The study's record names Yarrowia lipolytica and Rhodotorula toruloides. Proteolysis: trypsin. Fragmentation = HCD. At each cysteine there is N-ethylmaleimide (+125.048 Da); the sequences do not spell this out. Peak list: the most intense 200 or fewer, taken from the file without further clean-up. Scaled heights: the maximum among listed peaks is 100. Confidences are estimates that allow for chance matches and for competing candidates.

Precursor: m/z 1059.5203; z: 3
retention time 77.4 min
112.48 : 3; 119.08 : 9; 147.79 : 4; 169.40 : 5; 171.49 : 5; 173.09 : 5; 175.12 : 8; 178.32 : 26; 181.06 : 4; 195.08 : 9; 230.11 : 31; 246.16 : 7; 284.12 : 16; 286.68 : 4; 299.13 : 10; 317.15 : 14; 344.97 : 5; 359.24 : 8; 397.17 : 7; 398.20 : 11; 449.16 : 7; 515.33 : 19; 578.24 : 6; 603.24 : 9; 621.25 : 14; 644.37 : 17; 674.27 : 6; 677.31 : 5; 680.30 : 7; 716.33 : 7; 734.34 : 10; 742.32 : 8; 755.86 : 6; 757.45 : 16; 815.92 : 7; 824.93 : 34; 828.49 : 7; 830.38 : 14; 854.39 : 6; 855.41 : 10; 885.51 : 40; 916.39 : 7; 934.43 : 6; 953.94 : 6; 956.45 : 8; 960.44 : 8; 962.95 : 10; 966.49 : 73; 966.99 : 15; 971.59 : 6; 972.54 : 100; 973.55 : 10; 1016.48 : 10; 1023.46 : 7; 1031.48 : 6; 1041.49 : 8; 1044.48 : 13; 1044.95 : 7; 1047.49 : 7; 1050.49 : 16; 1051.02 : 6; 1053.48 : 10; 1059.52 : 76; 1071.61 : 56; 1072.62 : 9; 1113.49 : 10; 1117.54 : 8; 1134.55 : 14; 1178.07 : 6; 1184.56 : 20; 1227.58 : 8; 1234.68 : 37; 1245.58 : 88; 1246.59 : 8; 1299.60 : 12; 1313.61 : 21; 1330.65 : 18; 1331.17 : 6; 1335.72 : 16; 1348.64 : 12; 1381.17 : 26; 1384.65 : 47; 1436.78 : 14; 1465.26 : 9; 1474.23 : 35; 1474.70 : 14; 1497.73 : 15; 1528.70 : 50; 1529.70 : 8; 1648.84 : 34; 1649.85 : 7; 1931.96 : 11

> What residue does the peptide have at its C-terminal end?
It is arginine (R).

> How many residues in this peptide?
31 residues long.

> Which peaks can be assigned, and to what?
175.12  y1
230.11  b2
246.16  y2
284.12  internal PGE
299.13  b3-H2O
317.15  b3
359.24  y3
398.20  b4-H2O
515.33  y5
578.24  internal PDTTY
644.37  y6
755.86  b15-H2O(2+)
757.45  y7
815.92  y16-H2O(2+)
824.93  y16(2+)
828.49  y8
885.51  y9
962.95  b19-H2O(2+)
966.49  y19(2+)
966.99  y19(2+)+i
972.54  y10
973.55  y10+i
1044.48  b20-H2O(2+)
1044.95  b20-NH3(2+)
1053.48  b20(2+)
1059.52  p(3+)
1071.61  y11
1117.54  b11
1134.55  y22(2+)
1178.07  y23(2+)
1227.58  b12-H2O
1234.68  y12
1245.58  b12
1246.59  b12+i
1330.65  y26(2+)
1335.72  y13
1381.17  y27(2+)
1436.78  y14
1474.23  y29(2+)
1528.70  b15
1529.70  b15+i
1648.84  y16
1649.85  y16+i
1931.96  y19

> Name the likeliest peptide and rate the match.
TQSVTGTFSHAQPGEPDTTYVSGALEGVLAR (99%)

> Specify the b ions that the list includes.
b2, b3, b11, b12, b15 and b20.